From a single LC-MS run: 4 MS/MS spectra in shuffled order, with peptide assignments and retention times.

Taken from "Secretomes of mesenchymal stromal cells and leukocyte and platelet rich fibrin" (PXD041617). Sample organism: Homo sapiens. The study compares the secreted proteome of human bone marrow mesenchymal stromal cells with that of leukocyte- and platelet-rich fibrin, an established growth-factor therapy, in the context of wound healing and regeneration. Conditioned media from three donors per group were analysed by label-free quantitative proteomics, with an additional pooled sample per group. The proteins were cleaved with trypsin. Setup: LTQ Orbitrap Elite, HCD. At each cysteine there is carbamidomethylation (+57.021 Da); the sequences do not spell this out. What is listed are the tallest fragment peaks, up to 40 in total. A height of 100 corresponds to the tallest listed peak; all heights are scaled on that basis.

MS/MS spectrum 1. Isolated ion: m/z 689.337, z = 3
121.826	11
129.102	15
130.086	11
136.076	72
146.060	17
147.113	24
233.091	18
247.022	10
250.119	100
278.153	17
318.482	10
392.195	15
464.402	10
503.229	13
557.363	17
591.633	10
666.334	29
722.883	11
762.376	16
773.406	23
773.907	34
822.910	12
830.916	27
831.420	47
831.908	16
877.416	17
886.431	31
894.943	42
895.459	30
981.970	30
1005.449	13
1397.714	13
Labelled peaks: {"129.102": "y1-H2O", "130.086": "y1-NH3", "136.076": "immonium Y", "147.113": "y1", "250.119": "a2", "278.153": "y2", "392.195": "y3", "503.229": "y8++", "666.334": "y11++", "722.883": "y12++", "762.376": "y6", "773.406": "y13++", "773.907": "y13++ M+1", "830.916": "y14++", "831.420": "y14++ M+1", "877.416": "y7", "886.431": "b15-NH3++", "894.943": "b15++", "1005.449": "y8"}
Proposed peptide: NYQDTIGRLQDEIQNMK
Estimated probability: 99%
Retention time: 103.3 min

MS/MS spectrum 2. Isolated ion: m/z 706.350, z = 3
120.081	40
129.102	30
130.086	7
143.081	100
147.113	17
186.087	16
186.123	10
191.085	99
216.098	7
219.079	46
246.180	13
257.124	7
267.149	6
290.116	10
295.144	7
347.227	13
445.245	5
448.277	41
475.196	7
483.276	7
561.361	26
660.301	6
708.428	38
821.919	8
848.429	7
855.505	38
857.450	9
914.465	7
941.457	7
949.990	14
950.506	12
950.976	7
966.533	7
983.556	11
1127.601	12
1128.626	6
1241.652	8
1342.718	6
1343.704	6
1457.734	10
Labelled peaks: {"120.081": "immonium F", "129.102": "y1-H2O", "130.086": "y1-NH3", "147.113": "y1", "186.087": "int. AN", "186.123": "int. GK", "191.085": "a2", "216.098": "int. TN", "219.079": "b2", "246.180": "y2", "257.124": "int. ANA", "267.149": "int. FF-CO", "290.116": "b3", "295.144": "int. FF", "347.227": "y3", "448.277": "y4", "475.196": "b5", "483.276": "y8-H2O++", "561.361": "y5", "660.301": "b7", "708.428": "y6", "821.919": "y15++", "848.429": "y16-H2O++", "855.505": "y7", "857.450": "y16++", "914.465": "y17++", "941.457": "y18-NH3++", "949.990": "y18++", "966.533": "y8-NH3", "983.556": "y8", "1127.601": "y10", "1241.652": "y11", "1342.718": "y12", "1457.734": "y13"}
Proposed peptide: SMANAGKDTNGSQFFITTVK
Estimated probability: 99%
Retention time: 64.0 min

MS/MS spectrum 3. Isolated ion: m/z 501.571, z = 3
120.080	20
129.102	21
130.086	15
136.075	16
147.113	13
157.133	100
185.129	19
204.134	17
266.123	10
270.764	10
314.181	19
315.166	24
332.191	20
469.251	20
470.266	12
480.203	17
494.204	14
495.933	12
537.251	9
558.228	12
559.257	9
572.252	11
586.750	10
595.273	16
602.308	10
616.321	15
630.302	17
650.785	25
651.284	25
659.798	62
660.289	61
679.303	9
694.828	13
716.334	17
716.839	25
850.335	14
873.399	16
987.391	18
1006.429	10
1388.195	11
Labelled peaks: {"120.080": "immonium F", "129.102": "y1-H2O", "130.086": "y1-NH3", "147.113": "y1", "157.133": "a2", "185.129": "b2", "204.134": "y2", "266.123": "int. HQ", "314.181": "y3-H2O", "315.166": "y3-NH3", "332.191": "y3", "469.251": "y4", "470.266": "b4", "586.750": "y9-NH3++", "595.273": "y9++", "602.308": "a5", "616.321": "y5", "630.302": "b5", "650.785": "y10-H2O++", "651.284": "y10-NH3++", "659.798": "y10++", "716.334": "y11++", "716.839": "y11++ M+1", "873.399": "y7"}
Proposed peptide: ALERCPCFHQGK
Estimated probability: 99%
Retention time: 22.7 min

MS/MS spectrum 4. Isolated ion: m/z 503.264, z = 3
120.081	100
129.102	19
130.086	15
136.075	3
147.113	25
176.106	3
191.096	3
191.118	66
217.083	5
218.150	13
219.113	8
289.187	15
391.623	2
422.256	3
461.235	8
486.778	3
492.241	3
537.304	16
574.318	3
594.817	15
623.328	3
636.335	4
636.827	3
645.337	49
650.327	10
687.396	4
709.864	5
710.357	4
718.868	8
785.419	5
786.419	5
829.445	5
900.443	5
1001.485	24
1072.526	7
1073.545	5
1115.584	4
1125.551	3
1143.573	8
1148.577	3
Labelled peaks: {"120.081": "immonium F", "129.102": "y1-H2O", "130.086": "y1-NH3", "147.113": "y1", "191.118": "a2", "217.083": "int. TD", "218.150": "y2", "219.113": "b2", "289.187": "y3", "422.256": "y8++", "461.235": "y5", "486.778": "y9++", "537.304": "y10++", "574.318": "y6", "594.817": "y11++", "636.335": "y12-H2O++", "645.337": "y12++", "687.396": "y7", "709.864": "y13-H2O++", "710.357": "y13-NH3++", "718.868": "y13++"}
Proposed peptide: AFTDTERLIGDAAK
Estimated probability: 99%
Retention time: 60.0 min